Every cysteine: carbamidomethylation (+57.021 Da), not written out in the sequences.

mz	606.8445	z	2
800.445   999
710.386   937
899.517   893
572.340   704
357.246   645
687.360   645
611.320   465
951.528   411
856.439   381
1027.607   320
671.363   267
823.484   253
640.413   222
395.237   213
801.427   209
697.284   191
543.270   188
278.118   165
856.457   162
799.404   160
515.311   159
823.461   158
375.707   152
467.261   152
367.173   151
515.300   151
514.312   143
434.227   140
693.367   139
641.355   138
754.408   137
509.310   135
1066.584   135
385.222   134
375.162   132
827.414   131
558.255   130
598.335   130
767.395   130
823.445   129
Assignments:
357.246 y3
395.237 b4-H2O
509.310 b5-NH3
514.312 y10++
572.340 y6
598.335 p-NH3++
641.355 b6
687.360 y7
710.386 b7-H2O
767.395 b8-H2O
800.445 y8
856.457 b9
899.517 y9
1027.607 y10
1066.584 b11
Peptide: GQKVLDSGAPIK [high]
Chemical formula: C53H93N15O17
Bonds covered: 7 of 11
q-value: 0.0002
Observed mass: 1211.674 Da

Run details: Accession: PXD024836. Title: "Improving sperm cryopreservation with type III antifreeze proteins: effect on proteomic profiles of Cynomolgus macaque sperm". Sample conditions: organism: Macaca fascicularis; material: sperm. The proteins underwent trypsin digestion. Instrument of acquisition: timsTOF Pro.